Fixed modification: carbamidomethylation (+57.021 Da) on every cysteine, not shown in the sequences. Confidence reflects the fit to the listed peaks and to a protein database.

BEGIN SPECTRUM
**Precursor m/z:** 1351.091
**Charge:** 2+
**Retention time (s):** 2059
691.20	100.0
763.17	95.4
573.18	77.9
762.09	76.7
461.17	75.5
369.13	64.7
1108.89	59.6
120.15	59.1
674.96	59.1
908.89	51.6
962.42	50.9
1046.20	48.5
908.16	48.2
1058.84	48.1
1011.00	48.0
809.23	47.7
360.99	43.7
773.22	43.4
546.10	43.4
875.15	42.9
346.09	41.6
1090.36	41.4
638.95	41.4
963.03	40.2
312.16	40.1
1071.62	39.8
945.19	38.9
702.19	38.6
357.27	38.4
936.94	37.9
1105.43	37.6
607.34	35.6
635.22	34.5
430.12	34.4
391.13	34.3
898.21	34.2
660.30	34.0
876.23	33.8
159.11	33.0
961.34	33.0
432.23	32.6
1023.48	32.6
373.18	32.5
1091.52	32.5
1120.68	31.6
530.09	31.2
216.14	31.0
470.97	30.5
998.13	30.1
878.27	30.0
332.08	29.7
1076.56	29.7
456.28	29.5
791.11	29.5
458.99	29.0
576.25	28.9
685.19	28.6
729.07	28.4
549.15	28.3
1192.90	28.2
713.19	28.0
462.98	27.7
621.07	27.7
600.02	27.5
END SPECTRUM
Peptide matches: {"SELGWFASGEDMPGFQSLADDDQAK": 0.90}
Modifications: none; Share of listed intensity explained: 27%; Bond coverage: 9 of 24; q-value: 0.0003; Taxon: Drosophila melanogaster; Observed mass: 2700.167 Da; Order not fixed by the main ion series: S1-W5, F6-A7, G9-F15, S17-A19, Q23-K25
Assigned peaks:
| m/z | ion |
|---|---|
| 346.09 | y3 +QAK |
| 461.17 | y4 +D |
| 576.25 | y5 +D |
| 691.20 | y6 +D |
| 962.42 | y9 +SLA |
| 1090.36 | y10 +Q |
| 573.18 | b5 |
| 791.11 | b7 +FA |
| 878.27 | b8 +S |
| 369.13 | b4-H2O |
| 702.19 | b6-H2O |
| 762.09 | y7 or y14²⁺ |
| 159.11 | W immonium |
| 1091.52 | y10 M+1 |

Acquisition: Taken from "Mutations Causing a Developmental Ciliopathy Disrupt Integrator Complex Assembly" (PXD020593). The study's record names Drosophila melanogaster and Homo sapiens. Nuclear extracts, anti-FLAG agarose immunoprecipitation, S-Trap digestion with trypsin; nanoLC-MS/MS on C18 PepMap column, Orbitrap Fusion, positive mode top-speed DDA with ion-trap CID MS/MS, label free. Protease for the digest: trypsin. The instrument was Orbitrap Fusion. Fragment masses are of low resolution, good to about 0.5 m/z.